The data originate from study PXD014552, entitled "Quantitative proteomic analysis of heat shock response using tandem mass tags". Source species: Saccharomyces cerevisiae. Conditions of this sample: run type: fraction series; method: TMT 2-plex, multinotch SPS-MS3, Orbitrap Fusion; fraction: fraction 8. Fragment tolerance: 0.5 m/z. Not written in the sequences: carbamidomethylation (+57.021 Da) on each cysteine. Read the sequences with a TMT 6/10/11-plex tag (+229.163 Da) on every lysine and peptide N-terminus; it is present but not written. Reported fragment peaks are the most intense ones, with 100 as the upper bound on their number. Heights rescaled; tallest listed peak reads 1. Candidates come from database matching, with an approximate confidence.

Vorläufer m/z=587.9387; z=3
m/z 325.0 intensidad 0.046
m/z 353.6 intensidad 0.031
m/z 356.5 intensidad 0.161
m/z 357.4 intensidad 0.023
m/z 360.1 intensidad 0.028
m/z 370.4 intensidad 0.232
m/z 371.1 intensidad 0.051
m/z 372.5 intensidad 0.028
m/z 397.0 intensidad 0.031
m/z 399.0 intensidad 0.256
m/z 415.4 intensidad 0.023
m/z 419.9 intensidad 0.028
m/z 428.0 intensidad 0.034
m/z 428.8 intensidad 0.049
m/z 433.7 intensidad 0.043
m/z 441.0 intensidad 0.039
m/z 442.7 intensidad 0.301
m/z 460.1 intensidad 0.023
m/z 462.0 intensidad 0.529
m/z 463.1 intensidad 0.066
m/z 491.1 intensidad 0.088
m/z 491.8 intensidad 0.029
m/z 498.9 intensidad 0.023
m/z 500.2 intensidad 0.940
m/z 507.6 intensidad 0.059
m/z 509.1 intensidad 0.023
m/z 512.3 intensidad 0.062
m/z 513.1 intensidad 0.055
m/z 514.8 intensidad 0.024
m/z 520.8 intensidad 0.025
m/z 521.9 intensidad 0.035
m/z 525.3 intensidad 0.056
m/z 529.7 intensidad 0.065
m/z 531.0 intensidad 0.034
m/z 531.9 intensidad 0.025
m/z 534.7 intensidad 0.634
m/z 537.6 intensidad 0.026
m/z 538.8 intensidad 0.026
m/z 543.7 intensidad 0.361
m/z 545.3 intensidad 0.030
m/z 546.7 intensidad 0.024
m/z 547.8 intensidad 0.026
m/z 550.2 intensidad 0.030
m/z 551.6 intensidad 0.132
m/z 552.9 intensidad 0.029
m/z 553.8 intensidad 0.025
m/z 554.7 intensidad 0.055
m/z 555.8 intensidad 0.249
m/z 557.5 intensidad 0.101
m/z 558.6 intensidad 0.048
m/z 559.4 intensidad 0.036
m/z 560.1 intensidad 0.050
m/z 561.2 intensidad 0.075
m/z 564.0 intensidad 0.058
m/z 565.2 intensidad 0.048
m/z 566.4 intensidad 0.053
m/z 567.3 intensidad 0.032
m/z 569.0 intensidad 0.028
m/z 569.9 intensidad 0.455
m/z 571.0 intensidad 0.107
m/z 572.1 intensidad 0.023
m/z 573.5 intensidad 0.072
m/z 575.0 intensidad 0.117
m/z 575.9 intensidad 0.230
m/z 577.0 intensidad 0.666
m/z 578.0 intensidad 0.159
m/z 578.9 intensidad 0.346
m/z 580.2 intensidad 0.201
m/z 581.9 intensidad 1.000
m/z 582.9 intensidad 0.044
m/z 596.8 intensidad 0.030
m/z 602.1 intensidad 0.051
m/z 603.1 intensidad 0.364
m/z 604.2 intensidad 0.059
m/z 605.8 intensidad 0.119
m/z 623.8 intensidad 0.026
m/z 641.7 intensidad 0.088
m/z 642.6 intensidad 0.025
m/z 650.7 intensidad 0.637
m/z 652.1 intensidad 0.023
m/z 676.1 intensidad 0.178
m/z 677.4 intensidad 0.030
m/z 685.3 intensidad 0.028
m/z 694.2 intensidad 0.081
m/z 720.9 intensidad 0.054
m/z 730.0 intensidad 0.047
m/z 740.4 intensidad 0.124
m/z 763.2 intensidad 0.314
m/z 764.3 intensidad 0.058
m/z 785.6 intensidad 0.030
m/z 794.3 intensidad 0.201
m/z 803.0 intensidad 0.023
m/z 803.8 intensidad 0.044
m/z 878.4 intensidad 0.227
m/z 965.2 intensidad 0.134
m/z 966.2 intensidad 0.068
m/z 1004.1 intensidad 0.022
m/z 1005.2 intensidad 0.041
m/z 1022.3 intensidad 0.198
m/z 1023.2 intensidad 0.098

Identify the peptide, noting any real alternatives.
  NVCHGSDSVDSAER 99%

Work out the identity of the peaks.
399.0 -> b(5)++, 442.7 -> b(6)++, 462.0 -> y(4)+, 463.1 -> y(4)+ isotope, 491.1 -> b(7)-H2O++, 500.2 -> b(7)++, 534.7 -> b(8)-H2O++, 543.7 -> b(8)++, 577.0 -> y(5)+, 578.0 -> y(5)+ isotope, 580.2 -> y(11)++, 581.9 -> parent-H2O+++, 603.1 -> b(3)+, 604.2 -> b(3)+ isotope, 641.7 -> b(10)-H2O++, 650.7 -> b(10)++, 676.1 -> y(6)+, 694.2 -> b(11)++, 763.2 -> y(7)+, 764.3 -> y(7)+ isotope, 794.3 -> b(13)++, 965.2 -> y(9)+, 966.2 -> y(9)+ isotope, 1022.3 -> y(10)+, 1023.2 -> y(10)+ isotope

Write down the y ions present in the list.
y4, y5, y6, y7, y9, y10 and y11.

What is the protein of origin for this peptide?
Nucleoside diphosphate kinase (YNK1, P36010), residues 116 to 129.

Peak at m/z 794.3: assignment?
The m/z 794.3 peak is b(13)++, meaning the first 13 residues (NVCHGSDSVDSAE), charge 2+.

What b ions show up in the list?
b3, b5, b6, b7, b8, b10, b11 and b13.